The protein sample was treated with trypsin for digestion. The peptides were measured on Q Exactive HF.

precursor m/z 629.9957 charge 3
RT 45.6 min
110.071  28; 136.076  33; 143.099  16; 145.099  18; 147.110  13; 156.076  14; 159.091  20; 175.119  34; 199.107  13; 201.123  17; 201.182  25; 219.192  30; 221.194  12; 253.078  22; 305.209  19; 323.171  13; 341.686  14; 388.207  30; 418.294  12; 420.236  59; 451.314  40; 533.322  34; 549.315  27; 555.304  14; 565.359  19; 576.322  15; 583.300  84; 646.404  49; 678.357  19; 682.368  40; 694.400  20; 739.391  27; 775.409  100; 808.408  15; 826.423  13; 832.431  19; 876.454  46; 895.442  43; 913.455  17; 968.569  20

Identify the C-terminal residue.
R, that is, arginine.

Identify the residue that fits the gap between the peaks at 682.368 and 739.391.
Taking the difference yields 57.023, in agreement with glycine (G), residue mass 57.021.

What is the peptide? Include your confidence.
{"[iTRAQ8plex]-DYVGSSVTPENFLR": 0.99}

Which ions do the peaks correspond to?
- imm Y, 136.076
- y1, 175.119
- internal TP, 199.107
- internal VT, 201.123
- y6^2, 388.207
- b1, 420.236
- y4, 549.315
- a2, 555.304
- b2, 583.300
- y5, 678.357
- b3, 682.368
- b4, 739.391
- y6, 775.409
- b5-18, 808.408
- b5, 826.423
- y7, 876.454
- b6-18, 895.442
- b6, 913.455

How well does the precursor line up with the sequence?
Expected m/z 629.9966; deviation -1.5 ppm.

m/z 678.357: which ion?
The peak at m/z 678.357 is assigned to y5, which represents the last 5 residues (ENFLR), charge 1+.

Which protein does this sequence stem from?
Tick legumain (C7M84_021507, A0A423S9E4), residues 103 to 116.

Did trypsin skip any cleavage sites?
It has none.